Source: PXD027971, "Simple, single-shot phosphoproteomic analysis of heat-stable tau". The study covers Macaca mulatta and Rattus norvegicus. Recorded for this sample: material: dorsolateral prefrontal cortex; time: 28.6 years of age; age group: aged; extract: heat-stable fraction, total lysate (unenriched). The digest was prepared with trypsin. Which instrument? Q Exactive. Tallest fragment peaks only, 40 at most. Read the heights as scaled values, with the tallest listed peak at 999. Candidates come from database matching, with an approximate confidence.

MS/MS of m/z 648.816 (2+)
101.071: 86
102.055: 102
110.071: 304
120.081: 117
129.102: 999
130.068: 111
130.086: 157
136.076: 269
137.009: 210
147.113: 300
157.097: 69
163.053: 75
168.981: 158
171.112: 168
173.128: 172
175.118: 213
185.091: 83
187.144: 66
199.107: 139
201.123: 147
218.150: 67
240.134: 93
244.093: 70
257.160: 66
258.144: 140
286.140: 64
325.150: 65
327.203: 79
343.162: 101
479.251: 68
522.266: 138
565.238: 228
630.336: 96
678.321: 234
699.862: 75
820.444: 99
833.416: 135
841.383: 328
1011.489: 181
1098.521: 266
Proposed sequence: TPSGLYLGTCER (almost certain)
Mods: none
Chemical formula: C55H89N15O19S
Monoisotopic mass: 1295.6180 Da
Share of listed intensity explained: 38%
Backbone bonds with an ion: 7 of 11
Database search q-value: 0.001
Fragment assignments:
102.06: imm. E
136.08: imm. Y
171.11: a2
175.12: y1
199.11: b2
258.14: a3
286.14: b3
325.15: b4-H2O
343.16: b4
565.24: y5
678.32: y6
841.38: y7
1011.49: y9
1098.52: y10